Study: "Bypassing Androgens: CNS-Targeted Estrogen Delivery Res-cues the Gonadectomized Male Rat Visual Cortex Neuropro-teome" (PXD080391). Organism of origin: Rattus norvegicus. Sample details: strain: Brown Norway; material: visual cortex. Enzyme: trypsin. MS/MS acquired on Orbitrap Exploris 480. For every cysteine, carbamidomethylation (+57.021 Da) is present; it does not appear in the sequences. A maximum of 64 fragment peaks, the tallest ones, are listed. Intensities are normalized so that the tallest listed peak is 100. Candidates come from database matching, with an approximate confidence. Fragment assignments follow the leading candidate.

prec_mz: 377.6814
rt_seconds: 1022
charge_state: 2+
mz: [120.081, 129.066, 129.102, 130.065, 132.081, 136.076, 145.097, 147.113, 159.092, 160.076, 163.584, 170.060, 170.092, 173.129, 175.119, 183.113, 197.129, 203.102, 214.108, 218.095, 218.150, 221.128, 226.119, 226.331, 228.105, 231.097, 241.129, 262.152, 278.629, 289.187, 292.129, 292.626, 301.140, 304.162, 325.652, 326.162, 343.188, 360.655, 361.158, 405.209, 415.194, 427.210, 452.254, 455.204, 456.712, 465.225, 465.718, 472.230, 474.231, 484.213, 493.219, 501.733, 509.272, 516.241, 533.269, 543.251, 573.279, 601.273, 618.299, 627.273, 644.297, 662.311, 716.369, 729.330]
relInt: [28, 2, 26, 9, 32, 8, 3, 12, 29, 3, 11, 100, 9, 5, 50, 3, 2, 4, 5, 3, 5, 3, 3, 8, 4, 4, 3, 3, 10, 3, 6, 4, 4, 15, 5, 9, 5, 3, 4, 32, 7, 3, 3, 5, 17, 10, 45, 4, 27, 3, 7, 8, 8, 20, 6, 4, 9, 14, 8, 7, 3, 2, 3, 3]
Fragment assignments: {"147.113": "y1 +K", "218.150": "y2 +A", "289.187": "y3 +A", "452.254": "y4 +Y", "509.272": "y5 +G", "129.102": "y1-H2O", "218.095": "a2", "136.076": "imm Y"}
Putative peptide: NMGYAAK 90%
Chemical formula: C32H51N9O10S
Theoretical neutral mass: 753.3480 Da
Precursor error: +0.4 ppm
Explained intensity: 10%
Cleavages seen: 5 of 6
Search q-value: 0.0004
Measured neutral mass: 753.348 Da
Residues whose order the peaks leave open: N1-M2
Looks chimeric with: WREEQTER (3+), giving y1 175.119, y2 304.162, b2 343.188, y3 405.209, b3 472.230, y4 533.269, b4 601.273, y5 662.311, b5 729.330